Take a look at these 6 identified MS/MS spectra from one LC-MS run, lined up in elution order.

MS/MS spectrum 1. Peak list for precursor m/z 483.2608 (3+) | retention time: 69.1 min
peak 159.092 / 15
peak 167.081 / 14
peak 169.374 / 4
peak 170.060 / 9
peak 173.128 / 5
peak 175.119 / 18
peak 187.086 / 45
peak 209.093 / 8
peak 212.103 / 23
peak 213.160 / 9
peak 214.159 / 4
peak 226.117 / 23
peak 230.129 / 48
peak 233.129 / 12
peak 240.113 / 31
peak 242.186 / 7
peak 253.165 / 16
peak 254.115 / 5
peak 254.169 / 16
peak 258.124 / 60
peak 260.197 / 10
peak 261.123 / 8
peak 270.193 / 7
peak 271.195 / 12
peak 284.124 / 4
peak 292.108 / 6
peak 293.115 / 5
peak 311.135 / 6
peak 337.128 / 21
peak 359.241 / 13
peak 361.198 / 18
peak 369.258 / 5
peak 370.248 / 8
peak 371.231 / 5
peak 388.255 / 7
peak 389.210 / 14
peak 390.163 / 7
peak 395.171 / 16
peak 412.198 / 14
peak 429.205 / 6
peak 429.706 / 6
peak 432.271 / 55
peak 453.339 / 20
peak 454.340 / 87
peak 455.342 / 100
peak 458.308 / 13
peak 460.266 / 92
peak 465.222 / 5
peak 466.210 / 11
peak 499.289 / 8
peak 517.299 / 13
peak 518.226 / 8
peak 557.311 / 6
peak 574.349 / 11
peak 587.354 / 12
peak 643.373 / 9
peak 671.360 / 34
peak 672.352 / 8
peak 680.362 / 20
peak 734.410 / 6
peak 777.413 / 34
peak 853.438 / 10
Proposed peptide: RFGVPNPYEQLK - 0.99
Marked peaks: b4 460.27 | a4 432.27 | b6 671.36 | y6 777.41 | y5 680.36 | b3 361.20 | y6²⁺ 389.21 | y4 517.30 | y2 260.20 | internal-PYEQ 518.23 | y4-H2O 499.29 | y2-H2O 242.19 | internal-PYE 390.16 | y3 388.26 | y3-NH3 371.23

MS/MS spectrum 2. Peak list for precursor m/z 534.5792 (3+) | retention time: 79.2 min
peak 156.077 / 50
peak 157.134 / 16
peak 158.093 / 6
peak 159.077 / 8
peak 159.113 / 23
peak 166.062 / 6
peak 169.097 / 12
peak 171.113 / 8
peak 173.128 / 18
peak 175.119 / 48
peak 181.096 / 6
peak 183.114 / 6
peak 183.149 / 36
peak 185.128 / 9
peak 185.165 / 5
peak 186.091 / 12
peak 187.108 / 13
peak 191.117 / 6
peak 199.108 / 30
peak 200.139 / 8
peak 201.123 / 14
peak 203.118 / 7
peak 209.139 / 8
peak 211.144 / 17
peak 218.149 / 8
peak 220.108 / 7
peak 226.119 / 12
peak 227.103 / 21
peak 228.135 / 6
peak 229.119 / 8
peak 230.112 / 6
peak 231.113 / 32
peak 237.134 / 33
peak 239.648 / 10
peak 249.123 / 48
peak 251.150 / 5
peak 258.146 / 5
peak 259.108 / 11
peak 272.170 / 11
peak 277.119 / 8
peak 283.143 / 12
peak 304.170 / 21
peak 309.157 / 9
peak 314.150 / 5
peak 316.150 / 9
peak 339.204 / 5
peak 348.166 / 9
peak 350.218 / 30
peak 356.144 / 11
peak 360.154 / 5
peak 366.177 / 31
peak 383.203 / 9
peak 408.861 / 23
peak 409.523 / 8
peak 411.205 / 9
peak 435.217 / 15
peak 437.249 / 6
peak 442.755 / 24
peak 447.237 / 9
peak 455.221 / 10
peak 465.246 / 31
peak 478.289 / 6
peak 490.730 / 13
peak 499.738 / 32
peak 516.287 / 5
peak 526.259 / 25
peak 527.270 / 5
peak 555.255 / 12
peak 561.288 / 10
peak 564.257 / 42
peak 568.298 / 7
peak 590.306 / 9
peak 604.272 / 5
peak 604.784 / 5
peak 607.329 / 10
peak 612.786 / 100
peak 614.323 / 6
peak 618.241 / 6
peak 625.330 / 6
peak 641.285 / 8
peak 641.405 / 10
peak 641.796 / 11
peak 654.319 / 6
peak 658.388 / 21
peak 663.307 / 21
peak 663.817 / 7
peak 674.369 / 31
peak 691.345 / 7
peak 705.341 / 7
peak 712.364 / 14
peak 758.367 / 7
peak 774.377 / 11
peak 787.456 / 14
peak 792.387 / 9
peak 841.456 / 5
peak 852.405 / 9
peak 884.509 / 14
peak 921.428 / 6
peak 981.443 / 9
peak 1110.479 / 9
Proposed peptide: EFTPEEFDEFRR - 0.99
Marked peaks: y9²⁺ 612.79 | y1 175.12 | a2 249.12 | y8²⁺ 564.26 | y7²⁺ 499.74 | y9³⁺ 408.86 | y4²⁺ 304.17 | y10²⁺ 663.31 | y6²⁺ 435.22 | y7-H2O²⁺ 490.73 | y8-H2O²⁺ 555.26 | b2-H2O 259.11 | internal-PEE 356.14 | y4 607.33 | y3²⁺ 239.65 | y8-NH3 1110.48 | y4-NH3 590.31 | y7-NH3 981.44 | y6-NH3 852.41 | b2 277.12 | y3 478.29 | internal-PEEFD 618.24 | y1-NH3 158.09 | b3-H2O 360.15

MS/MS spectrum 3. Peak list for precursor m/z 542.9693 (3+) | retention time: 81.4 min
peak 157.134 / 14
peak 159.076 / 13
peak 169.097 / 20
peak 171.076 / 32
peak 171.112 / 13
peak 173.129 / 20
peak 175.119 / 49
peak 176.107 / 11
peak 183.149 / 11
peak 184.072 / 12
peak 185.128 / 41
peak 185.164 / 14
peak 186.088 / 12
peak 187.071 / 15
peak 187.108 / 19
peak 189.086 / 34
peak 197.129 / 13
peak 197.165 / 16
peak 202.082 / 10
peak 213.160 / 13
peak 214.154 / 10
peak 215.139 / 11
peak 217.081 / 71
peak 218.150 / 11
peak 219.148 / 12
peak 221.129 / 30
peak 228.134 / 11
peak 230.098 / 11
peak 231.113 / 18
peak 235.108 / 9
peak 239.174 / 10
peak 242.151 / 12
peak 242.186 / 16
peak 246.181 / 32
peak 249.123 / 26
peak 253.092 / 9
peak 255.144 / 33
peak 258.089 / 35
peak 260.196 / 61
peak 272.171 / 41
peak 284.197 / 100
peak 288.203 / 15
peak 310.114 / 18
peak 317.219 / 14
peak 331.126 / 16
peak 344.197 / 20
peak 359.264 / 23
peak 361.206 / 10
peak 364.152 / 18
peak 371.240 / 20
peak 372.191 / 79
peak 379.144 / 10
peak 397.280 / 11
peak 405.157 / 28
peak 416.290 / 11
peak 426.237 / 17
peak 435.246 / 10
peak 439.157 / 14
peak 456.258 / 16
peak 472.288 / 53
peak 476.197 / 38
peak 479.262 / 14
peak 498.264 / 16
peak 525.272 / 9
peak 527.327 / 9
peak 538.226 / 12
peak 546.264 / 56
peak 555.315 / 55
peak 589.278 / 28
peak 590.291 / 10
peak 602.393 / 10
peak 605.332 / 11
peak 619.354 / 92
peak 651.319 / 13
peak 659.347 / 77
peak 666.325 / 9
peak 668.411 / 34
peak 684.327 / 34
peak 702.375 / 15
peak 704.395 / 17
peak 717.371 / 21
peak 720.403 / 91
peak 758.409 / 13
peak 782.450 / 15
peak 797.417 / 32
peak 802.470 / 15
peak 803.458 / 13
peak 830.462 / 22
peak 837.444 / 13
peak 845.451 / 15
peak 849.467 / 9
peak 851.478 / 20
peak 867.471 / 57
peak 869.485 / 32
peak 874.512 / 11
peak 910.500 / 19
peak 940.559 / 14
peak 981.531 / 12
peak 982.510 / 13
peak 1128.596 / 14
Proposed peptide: RGELVLNSVLGQADR - 0.99
Marked peaks: y6 659.35 | y5 546.26 | y1 175.12 | b6 668.41 | b8 869.49 | b8-H2O 851.48 | b8-H2O²⁺ 426.24 | b4 456.26 | b7 782.45 | y8 845.45 | y7 758.41 | b8²⁺ 435.25
Likely interfering peptide: TDFTFTVPR/2 at m/z 542.28, with b2 217.08 | y2 272.17 | b3 364.15 | y3 371.24 | y4 472.29 | y5 619.35 | y6 720.40 | y7 867.47

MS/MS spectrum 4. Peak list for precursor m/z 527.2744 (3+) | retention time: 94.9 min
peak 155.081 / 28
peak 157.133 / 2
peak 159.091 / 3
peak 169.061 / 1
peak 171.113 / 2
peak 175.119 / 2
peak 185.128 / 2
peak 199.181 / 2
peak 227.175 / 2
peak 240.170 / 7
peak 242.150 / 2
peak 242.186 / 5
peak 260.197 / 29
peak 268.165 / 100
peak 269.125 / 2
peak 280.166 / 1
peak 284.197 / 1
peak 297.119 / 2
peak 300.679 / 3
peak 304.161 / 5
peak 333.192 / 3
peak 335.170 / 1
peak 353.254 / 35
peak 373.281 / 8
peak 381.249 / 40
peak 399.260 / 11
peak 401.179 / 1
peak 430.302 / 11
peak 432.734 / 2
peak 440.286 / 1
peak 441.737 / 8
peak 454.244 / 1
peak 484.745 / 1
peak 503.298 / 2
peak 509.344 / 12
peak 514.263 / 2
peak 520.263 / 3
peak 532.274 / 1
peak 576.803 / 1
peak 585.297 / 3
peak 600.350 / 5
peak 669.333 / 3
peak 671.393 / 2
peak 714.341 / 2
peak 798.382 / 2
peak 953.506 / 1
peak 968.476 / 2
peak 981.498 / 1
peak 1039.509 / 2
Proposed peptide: EGGAILAGLEHLDER - 0.90
Marked peaks: y2 304.16 | y9²⁺ 520.26 | y5 669.33 | y1 175.12 | b4-H2O 297.12 | y6 798.38 | y8 968.48 | y9 1039.51 | y4-H2O 514.26 | y10²⁺ 576.80 | y8²⁺ 484.75 | y4 532.27 | y5²⁺ 335.17 | b2-H2O 169.06 | y3-H2O 401.18

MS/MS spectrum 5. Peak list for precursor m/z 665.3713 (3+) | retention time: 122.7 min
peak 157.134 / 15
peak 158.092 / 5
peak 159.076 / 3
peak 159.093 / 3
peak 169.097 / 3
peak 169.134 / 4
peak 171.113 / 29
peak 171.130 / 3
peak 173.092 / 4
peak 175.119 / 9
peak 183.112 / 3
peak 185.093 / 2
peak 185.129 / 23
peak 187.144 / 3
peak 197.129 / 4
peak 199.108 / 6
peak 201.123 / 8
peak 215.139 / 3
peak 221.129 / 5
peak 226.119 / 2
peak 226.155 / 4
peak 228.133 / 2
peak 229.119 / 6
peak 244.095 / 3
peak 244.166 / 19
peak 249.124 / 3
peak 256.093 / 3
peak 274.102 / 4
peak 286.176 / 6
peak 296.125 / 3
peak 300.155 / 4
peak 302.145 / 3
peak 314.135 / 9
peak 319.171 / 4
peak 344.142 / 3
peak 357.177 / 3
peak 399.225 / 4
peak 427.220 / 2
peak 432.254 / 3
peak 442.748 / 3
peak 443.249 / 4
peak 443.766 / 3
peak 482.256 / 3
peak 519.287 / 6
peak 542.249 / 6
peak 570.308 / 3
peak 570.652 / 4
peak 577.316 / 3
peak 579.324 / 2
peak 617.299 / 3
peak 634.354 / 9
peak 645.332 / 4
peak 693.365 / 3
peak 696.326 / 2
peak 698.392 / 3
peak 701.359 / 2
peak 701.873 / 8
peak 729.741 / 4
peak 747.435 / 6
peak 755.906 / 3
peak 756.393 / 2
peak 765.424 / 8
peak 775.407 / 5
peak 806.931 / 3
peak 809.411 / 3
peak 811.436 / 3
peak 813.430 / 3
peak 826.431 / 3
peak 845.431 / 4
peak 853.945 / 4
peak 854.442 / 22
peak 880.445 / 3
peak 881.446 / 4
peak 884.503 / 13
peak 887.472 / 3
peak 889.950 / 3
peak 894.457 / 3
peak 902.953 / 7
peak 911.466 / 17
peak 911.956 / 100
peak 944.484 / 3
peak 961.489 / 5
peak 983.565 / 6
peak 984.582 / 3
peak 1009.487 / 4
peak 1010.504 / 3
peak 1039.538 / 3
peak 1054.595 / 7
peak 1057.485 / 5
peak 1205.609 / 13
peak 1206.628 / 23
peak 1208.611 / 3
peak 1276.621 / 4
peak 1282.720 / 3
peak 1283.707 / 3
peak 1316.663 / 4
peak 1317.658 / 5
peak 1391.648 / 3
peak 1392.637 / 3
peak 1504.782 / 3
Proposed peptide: IATPTDIDLAVHLGLGYPK - 0.99
Marked peaks: b2 185.13 | y2 244.17 | a2 157.13 | y8 884.50 | y6 634.35 | y10 1054.60 | y10-NH3²⁺ 519.29 | y7 747.44 | b3 286.18 | y9 983.57 | y2-H2O 226.16 | y12 1282.72 | y16³⁺ 570.31 | b8-H2O 809.41 | y13²⁺ 698.39 | y14²⁺ 755.91 | y8²⁺ 442.75

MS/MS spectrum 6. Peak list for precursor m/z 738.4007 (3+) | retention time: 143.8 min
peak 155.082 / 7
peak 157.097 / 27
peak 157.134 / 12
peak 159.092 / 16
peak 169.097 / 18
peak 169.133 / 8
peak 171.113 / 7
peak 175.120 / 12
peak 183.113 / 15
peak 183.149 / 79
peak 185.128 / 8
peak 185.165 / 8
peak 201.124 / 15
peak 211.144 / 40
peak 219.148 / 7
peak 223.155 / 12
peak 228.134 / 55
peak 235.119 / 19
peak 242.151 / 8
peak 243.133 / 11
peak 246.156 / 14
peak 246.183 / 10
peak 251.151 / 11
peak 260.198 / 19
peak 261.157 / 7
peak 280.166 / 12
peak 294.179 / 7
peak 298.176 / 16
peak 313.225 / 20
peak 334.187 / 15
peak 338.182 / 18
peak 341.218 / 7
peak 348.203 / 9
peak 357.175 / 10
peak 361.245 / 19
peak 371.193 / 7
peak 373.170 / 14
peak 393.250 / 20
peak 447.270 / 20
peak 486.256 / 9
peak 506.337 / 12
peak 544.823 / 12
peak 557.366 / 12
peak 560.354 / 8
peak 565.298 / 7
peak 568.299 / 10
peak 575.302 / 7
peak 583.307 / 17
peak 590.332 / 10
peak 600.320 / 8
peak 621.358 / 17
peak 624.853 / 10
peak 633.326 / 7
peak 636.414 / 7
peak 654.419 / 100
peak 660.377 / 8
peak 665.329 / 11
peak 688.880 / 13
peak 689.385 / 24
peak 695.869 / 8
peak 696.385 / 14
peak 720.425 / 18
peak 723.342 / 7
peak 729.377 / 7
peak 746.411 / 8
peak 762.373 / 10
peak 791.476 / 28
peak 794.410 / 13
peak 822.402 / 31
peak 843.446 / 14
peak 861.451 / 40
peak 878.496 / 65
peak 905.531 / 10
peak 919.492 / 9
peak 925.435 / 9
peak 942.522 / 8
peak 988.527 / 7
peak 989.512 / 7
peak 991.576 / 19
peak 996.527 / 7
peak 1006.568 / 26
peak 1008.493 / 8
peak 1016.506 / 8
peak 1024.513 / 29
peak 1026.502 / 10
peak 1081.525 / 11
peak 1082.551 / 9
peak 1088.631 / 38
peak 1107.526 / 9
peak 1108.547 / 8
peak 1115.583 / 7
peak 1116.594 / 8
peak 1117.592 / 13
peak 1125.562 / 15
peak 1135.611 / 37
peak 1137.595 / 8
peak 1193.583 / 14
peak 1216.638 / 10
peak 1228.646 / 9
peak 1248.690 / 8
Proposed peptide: VPHILEGDYTPLSAVDIFVK - 0.99
Marked peaks: y8 878.50 | b8 861.45 | y10 1088.63 | b9 1024.51 | y7 791.48 | b6 689.39 | b4 447.27 | y3 393.25 | y9 991.58 | y6 720.43 | internal-PLSAVD 583.31 | y5 621.36 | internal-PLS 298.18 | b10 1125.56 | b3 334.19 | b8-H2O 843.45 | internal-SAVD 373.17 | internal-PLS-H2O 280.17 | y10²⁺ 544.82 | y4 506.34 | y2 246.18 | internal-PHILE 590.33 | internal-PHI 348.20 | b10-H2O 1107.53 | b7 746.41 | b5 560.35 | a2 169.13

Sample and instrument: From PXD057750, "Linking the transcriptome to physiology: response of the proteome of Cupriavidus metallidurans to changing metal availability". Species sampled: Cupriavidus metallidurans CH34. Conditions of this sample: medium: Tris-buffered mineral salt medium with sodium gluconate. The digest was prepared with trypsin. Note that the data were acquired on Orbitrap Exploris 480 with HCD fragmentation.